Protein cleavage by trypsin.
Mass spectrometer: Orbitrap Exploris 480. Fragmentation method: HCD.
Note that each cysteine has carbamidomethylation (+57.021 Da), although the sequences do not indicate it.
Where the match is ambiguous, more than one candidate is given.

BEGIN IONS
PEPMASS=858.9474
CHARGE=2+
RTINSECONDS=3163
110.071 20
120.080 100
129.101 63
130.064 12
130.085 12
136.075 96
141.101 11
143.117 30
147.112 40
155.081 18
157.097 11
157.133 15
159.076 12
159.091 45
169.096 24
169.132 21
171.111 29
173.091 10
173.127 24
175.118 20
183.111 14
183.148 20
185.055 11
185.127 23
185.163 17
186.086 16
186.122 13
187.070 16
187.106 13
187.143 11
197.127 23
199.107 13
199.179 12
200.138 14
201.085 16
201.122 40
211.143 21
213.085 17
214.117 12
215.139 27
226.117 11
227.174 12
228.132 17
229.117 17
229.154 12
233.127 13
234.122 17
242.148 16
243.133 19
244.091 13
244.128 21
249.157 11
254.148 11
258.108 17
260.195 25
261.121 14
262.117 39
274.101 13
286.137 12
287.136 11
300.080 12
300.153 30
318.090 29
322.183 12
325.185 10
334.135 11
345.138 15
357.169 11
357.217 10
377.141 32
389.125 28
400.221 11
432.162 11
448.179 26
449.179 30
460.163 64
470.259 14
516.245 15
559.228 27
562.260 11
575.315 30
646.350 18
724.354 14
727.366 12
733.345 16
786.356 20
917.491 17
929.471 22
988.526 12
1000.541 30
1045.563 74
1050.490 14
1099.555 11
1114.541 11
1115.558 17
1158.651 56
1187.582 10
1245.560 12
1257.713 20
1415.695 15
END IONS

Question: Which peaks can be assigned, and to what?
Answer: [(129.101, "y1-H2O+"), (130.085, "y1-NH3+"), (147.112, "y1+"), (159.091, "Imm-W"), (185.055, "b2-H2O+"), (242.148, "int. AAV"), (258.108, "int. DAA"), (260.195, "y2+"), (274.101, "int. SDA"), (300.080, "b3-H2O+"), (318.090, "b3+"), (345.138, "int. SDAA"), (389.125, "b4+"), (460.163, "b5+"), (559.228, "b6+"), (575.315, "y4+"), (646.350, "y5+"), (917.491, "y8+"), (988.526, "y9+"), (1045.563, "y10+"), (1158.651, "y11+"), (1257.713, "y12+")]

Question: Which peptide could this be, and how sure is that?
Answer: {"DSDAAVLGASALAWELK": "99%"}

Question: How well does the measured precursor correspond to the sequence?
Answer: Error in ppm: +4.2 (calculated m/z 858.9438).